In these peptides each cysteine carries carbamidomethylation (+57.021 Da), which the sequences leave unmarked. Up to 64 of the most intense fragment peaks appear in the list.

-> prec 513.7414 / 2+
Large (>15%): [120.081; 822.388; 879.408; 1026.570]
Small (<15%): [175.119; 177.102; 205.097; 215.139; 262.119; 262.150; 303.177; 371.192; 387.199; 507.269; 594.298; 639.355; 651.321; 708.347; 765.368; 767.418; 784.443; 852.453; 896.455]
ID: FGGGGGSGFGAR, near certain, 99%
Molecular formula: C44H63N15O14
Precursor error: +0.3 ppm
Intensity explained: 44%
Bonds covered: 9 of 11
Fragment matches: 120.081 (immonium F); 175.119 (y1); 177.102 (a2); 205.097 (b2); 262.119 (b3); 303.177 (y3); 507.269 (y5); 594.298 (y6); 651.321 (y7); 708.347 (y8); 765.368 (y9); 822.388 (y10); 879.408 (y11)

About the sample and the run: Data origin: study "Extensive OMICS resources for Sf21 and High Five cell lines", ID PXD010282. Organisms in this study: Spodoptera frugiperda and Trichoplusia ni. Sample details: strain: High Five; material: cells; extract: tryptic peptides, high pH reversed-phase prefractionated; method: MaxQuant Andromeda peak list, HCD FTMS. Proteins were subjected to digestion with trypsin. Fragment m/z values are singly charged equivalents where a charge could be assigned, and as recorded otherwise.